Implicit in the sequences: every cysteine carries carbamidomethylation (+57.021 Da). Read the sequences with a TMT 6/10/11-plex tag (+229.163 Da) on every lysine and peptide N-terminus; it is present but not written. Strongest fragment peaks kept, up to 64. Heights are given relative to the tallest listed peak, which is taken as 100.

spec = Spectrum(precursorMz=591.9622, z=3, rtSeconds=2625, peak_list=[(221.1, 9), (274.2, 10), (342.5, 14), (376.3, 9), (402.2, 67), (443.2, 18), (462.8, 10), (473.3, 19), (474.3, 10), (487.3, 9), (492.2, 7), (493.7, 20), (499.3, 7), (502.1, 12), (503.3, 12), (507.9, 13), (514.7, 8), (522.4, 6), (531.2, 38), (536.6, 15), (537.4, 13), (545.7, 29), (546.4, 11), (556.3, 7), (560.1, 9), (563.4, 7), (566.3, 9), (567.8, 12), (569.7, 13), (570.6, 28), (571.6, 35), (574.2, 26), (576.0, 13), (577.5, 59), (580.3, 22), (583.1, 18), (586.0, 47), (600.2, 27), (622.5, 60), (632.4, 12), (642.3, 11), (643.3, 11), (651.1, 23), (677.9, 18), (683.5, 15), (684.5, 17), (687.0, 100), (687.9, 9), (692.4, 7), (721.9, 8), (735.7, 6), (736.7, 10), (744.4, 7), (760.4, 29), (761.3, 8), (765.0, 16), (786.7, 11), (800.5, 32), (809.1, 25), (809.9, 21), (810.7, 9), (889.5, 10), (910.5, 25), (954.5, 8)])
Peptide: GDETPREPSSWGAR
Match confidence: 99%
Lower-ranked matches: -
Elemental formula: C72[13C]4H117N22[15N]O26
Theoretical neutral mass: 1772.8645 Da
Error: +0.2 ppm
Matched intensity: 43%
Cleavages seen: 11 of 13
Source protein: Protein Shroom3 (SHROOM3, Q8TF72)
Protein's organism: Homo sapiens
Order not fixed by the main ion series: P5-R6
Assignments:
687.0: y12++
402.2: b2+
622.5: y11++
586.0: precursor-H2O+++
531.2: b3+
571.6: y10++
800.5: b13++
760.4: y7+
443.2: b6++
765.0: b12++
507.9: b7++
632.4: b4+
643.3: b10++
736.7: b11++
889.5: y8+
761.3: y7+ iso1
556.3: b8++
744.4: y13++

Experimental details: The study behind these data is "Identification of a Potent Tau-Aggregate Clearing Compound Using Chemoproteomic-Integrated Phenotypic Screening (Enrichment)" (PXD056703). The origin of the sample is Homo sapiens. Experimental condition: strain: SH-SY5Y; material: cell lysate; extract: streptavidin enrichment of probe-labelled proteins. The peptides come from proteins digested with trypsin. Instrument = Orbitrap Fusion Lumos; fragmentation = CID. MS2 resolution: low (0.5 m/z tolerance).